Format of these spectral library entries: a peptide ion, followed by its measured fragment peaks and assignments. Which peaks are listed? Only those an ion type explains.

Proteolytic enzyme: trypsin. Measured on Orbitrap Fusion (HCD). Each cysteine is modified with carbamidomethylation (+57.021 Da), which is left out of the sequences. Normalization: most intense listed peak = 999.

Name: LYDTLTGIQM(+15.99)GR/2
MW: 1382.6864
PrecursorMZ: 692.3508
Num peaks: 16
136.0757 999 imm. Y
175.1190 222 y1
232.1401 92 y2
249.1597 616 a2
259.1405 81 b2-H2O
277.1544 279 b2
392.1813 174 b3
507.2333 109 y4
613.3412 162 y6-CH4SO
620.3160 90 y5
677.3403 281 y6
714.3878 308 y7-CH4SO
778.3876 410 y7
891.4689 147 y8
1043.5450 236 y10-CH4SO
1107.5442 170 y10
Assignment confidence: 99%

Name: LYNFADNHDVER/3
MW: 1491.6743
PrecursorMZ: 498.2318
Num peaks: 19
136.0755 999 imm. Y
175.1187 417 y1
249.1595 482 a2
277.1546 73 b2
333.1552 95 internal NFA
385.1823 67 y6^2+
403.2299 129 y3
478.2151 163 y8^2+
518.2560 121 y4
551.7493 178 y9^2+
591.2886 211 b5-H2O
600.2576 106 y10-NH3^2+
608.7704 176 y10^2+
637.3041 90 y5-H2O
655.3148 92 y5
690.3019 97 y11^2+
769.3600 113 y6
884.3845 180 y7
955.4207 242 y8
Assignment confidence: 99%

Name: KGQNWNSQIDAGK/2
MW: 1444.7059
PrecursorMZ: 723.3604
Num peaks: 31
129.1019 999 y1-H2O
130.0859 252 y1-NH3
147.1123 491 y1
186.1231 310 b2
187.1069 111 y2-NH3
204.1337 839 y2
244.0930 72 internal DAG
275.1709 967 y3
297.1544 69 b3-NH3
300.1320 68 internal GQN
314.1817 165 b3
390.1978 506 y4
408.1890 73 b7^2+
411.1976 158 b4-NH3
443.2234 61 internal NSQI
503.2812 235 y5
614.3029 72 b5
711.3227 74 b6-NH3
714.8490 156 parent-NH3^2+
718.3702 140 y7
728.3456 135 b6
815.3792 104 b7
832.4105 174 y8
926.4017 63 b8-NH3
943.4370 202 b8
1018.4891 115 y9
1056.5193 141 b9
1171.5439 298 b10
1242.5806 113 b11
1299.6039 66 b12
1317.6237 134 y12
Assignment confidence: 99%

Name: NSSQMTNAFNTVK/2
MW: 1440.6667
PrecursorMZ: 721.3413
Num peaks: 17
129.1022 277 y1-H2O
130.0863 237 y1-NH3
147.1126 810 y1
174.0873 584 a2
184.0710 151 b2-H2O
202.0821 999 b2
271.1039 264 b3-H2O
347.2293 322 y3
399.1609 170 b4-H2O
461.2724 382 y4
608.3382 384 y5
776.3957 166 y7-NH3
894.4666 819 y8
1008.4888 203 y9-NH3
1025.5061 381 y9
1026.5106 411 y9 M+1
1240.5981 300 y11
Assignment confidence: 99%

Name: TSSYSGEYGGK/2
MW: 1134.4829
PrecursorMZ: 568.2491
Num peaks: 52
117.0658 15 internal SG-CO
127.0500 33 internal SG-H2O
129.1021 119 y1-H2O
130.0861 35 y1-NH3
136.0755 340 imm. Y
145.0605 70 internal SG
147.0761 33 internal SS-CO
147.1125 69 y1
157.0605 19 internal SS-H2O
161.0918 719 a2
171.0762 222 b2-H2O
175.0710 33 internal SS
186.1234 25 y2-H2O
189.0866 499 b2
204.1339 86 y2
223.1074 328 internal SY-CO
233.0914 13 internal SY-H2O
243.1452 12 y3-H2O
248.1241 14 a3
251.1023 106 internal SY
258.1082 287 b3-H2O
261.1555 267 y3
265.1181 81 internal EY-CO
274.1028 37 internal SGE
276.1187 36 b3
293.1129 56 internal EY
320.1237 57 internal SSY-H2O
332.1237 17 internal GEY-H2O
338.1343 35 internal SSY
350.1340 15 internal GEY
406.2082 13 y4-H2O
407.1555 22 internal GEYG
421.1711 82 b4-H2O
421.6871 20 y8-H2O^2+
424.2187 330 y4
430.6921 37 y8^2+
437.1661 32 internal YSGE
465.2029 344 y9-H2O^2+
508.2021 17 b5-H2O
508.7191 26 y10-H2O^2+
535.2512 18 y5-H2O
553.2607 60 y5
559.2432 24 parent-H2O^2+
610.2819 403 y6
679.3032 40 y7-H2O
697.3137 999 y7
842.3626 22 y8-H2O
860.3759 481 y8
929.3965 76 y9-H2O
947.4075 990 y9
1016.4282 41 y10-H2O
1034.4382 183 y10
Assignment confidence: 99%